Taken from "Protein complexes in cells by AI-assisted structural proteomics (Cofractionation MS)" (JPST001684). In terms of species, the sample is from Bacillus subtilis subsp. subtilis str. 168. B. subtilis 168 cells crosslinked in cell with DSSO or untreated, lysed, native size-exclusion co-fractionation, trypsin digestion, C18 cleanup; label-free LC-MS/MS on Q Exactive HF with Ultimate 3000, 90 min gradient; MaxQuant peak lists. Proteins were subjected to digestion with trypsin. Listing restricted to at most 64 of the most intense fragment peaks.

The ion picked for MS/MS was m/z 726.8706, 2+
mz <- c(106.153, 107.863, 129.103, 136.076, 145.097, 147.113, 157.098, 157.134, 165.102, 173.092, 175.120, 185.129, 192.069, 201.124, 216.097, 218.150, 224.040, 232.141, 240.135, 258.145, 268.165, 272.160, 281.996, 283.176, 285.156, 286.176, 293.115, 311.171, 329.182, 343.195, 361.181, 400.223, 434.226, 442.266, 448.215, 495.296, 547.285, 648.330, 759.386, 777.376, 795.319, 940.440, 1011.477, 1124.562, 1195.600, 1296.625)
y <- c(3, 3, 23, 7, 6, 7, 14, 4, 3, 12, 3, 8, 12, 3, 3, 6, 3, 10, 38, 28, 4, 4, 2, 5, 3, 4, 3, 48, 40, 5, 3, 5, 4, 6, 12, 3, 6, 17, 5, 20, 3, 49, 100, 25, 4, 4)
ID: GVTAIAYETVSEGR
P(correct): 0.99
Formula: C62H101N17O23 | Explained intensity: 87% | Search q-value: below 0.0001 | Taxon: Bacillus subtilis
Peaks accounted for: y1 = 175.120; y2 = 232.141; y3 = 361.181; y4 = 448.215; y5 = 547.285; y6 = 648.330; y7 = 777.376; y8 = 940.440; y9 = 1011.477; y10 = 1124.562; y11 = 1195.600; b2 = 157.098; b3 = 258.145; b4 = 329.182; b5 = 442.266; b3-18 = 240.135; b4-18 = 311.171; b6-18 = 495.296; a2 = 129.103; int. TA-28 = 145.097; int. AI-28 = 157.134; int. TA = 173.092; int. AI = 185.129; int. VT = 201.124; int. TAI-18 = 268.165; int. VTA = 272.160; int. TAI = 286.176; int. YE = 293.115; immonium Y = 136.076